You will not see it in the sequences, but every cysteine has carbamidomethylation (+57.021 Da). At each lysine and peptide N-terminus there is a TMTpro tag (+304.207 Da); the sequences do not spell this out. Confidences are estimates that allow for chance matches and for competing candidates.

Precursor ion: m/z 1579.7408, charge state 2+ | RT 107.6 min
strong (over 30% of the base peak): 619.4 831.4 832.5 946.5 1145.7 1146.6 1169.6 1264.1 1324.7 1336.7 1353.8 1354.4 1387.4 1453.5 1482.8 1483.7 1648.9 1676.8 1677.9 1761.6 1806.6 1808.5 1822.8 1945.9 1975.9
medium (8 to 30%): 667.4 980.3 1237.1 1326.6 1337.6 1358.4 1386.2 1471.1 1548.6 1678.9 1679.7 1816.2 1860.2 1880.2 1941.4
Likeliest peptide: DAAAEYDELAEPQDFQDDPDIIAFR (prob. 90%)
Modifications: only the fixed ones; Theoretical neutral mass: 3157.4689 Da; Precursor error: -0.6 ppm; Backbone bonds with an ion: 7 of 24; Observed mass: 3157.467 Da
Matched peaks: b11 1482.8; y7 831.4; b11 13C 1483.7; y14 13C 1677.9; y11 1336.7; y14 1676.8; y7 13C 832.5; b8 1169.6; b10 1353.8; y5 619.4; b14 1822.8; y8 946.5; y11 13C 1337.6

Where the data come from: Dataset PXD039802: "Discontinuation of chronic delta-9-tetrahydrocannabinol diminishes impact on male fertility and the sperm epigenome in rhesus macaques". Biological source: Macaca mulatta. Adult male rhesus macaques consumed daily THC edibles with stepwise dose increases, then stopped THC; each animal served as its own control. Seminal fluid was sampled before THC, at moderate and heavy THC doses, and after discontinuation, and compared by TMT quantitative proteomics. Experimental condition: run type: fraction series; material: seminal fluid; mixed conditions: pre-THC, moderate THC, heavy THC and post-discontinuation samples plus pooled reference. The peptides result from digestion with trypsin. Measurements were performed with Orbitrap Fusion as the instrument. MS2 resolution: low (0.5 m/z tolerance).